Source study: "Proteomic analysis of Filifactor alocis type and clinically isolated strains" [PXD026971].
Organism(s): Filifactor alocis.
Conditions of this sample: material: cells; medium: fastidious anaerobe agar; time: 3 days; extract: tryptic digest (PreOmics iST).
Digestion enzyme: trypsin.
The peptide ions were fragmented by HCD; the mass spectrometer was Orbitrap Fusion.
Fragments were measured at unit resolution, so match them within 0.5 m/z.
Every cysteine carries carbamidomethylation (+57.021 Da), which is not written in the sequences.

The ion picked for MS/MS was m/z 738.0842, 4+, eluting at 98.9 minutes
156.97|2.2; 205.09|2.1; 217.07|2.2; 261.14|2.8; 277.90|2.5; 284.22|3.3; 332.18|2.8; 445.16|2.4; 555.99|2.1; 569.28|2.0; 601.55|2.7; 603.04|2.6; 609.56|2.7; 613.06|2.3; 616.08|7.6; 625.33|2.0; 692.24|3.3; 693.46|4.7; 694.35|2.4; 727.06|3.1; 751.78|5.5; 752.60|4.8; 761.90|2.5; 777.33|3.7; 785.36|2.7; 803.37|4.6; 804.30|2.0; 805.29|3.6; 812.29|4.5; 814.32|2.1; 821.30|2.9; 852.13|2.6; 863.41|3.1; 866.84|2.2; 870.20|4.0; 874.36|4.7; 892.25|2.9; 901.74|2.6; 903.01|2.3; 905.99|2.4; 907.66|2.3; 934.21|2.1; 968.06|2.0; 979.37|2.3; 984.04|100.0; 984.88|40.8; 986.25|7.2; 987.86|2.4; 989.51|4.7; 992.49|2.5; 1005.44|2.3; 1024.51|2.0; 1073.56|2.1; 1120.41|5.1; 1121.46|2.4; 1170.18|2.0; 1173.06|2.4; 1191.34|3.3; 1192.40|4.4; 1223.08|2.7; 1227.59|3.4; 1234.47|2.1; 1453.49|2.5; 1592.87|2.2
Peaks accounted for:
y2	284.22
y5	569.28
y7	803.37
y8	874.36
y9	1005.44
y10	1120.41
y13	1453.49
y15^2	812.29
b6	692.24
b7	805.29
y7-H2O	785.36
a2	205.09
y7+i	804.30
y10+i	1121.46
Proposed sequence: TMQPYAIYNEDGLDFADMAAYVADHK
Match confidence: very high, 99%
Mods: none
Molecular formula: C131H189N31O43S2
Monoisotopic mass: 2948.2997 Da
Intensity explained: 14%
Bonds covered: 10 of 25
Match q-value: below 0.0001
Protein match: Glutamate dehydrogenase (gluD, D6GU59)
Location: 249-274
Taxon: Filifactor alocis